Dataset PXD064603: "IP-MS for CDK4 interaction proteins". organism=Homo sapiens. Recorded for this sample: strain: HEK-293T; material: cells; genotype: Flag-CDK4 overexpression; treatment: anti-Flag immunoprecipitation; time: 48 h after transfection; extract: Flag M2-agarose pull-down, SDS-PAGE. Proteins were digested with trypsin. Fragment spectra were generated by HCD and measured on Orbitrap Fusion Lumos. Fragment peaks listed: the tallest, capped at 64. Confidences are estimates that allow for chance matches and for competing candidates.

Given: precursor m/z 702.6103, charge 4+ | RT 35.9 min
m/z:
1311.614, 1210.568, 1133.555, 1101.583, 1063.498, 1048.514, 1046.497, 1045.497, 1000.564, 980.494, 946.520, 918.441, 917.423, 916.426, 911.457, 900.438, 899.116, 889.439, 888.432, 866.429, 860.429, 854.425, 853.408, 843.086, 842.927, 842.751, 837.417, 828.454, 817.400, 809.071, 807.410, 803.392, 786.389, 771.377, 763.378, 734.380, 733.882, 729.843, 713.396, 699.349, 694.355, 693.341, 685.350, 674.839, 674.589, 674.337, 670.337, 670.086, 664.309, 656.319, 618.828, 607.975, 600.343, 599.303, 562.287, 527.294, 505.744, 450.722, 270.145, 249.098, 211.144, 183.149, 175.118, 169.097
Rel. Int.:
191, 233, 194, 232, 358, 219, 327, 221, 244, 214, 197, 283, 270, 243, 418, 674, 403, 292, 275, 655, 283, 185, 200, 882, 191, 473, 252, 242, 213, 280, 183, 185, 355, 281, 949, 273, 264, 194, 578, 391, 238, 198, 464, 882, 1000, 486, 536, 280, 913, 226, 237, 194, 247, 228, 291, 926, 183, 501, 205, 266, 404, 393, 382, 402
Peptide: LPATLTDHHHLLFTFYHVSC(+71.04)QQK
Confidence in the match: 70%
Also possible: something unlisted [30%]
Measured neutral mass: 2806.412 Da
Peak annotations:
169.097 int(PA)
183.149 a2+
211.144 b2+
270.145 int(PAT)
450.722 y7++
562.287 b10++
599.303 int(PATLTD)
607.975 y14+++
618.828 b11++
664.309 y5+
674.337 y22++++
674.589 y22++++ 13C
674.839 y22++++ 13C2
699.349 y16+++
729.843 y11++
763.378 y6+
771.377 y18+++
786.389 y12++
809.071 y19+++
842.751 y20+++
842.927 y13++
843.086 y20+++ 13C
866.429 y21+++
900.438 y7+
911.457 y14++
1045.497 y8-H2O+
1048.514 y16++
1063.498 y8+
1210.568 y9+
1311.614 y10+